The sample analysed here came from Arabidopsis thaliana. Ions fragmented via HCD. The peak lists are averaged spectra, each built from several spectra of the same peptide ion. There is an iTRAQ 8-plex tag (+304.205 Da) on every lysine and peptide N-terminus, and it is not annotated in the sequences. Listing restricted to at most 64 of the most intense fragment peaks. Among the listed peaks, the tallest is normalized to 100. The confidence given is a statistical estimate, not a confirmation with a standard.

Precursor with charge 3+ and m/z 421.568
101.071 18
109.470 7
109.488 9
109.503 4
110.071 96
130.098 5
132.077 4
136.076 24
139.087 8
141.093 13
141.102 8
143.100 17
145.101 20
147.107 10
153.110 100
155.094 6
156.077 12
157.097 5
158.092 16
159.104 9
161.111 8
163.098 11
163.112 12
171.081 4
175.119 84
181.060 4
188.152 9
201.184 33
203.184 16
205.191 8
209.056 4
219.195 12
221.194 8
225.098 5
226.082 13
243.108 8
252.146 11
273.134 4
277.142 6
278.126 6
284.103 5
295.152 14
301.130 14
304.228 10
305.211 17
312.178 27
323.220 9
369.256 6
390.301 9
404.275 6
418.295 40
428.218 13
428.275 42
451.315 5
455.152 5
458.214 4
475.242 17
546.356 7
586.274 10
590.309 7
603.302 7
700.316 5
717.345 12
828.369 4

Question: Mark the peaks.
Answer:
  175.119 y1
  312.178 y2
  475.242 y3
  603.302 y4
  717.345 y5
  418.295 b1
  546.356 b2
  158.092 y1-NH3
  295.152 y2-NH3
  458.214 y3-NH3
  586.274 y4-NH3
  700.316 y5-NH3
  828.369 y6-NH3
  390.301 a1
  101.071 Q immonium
  110.071 H immonium
  136.076 Y immonium
  305.211 intact tag

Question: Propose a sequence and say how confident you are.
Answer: IQNQYHR 0.99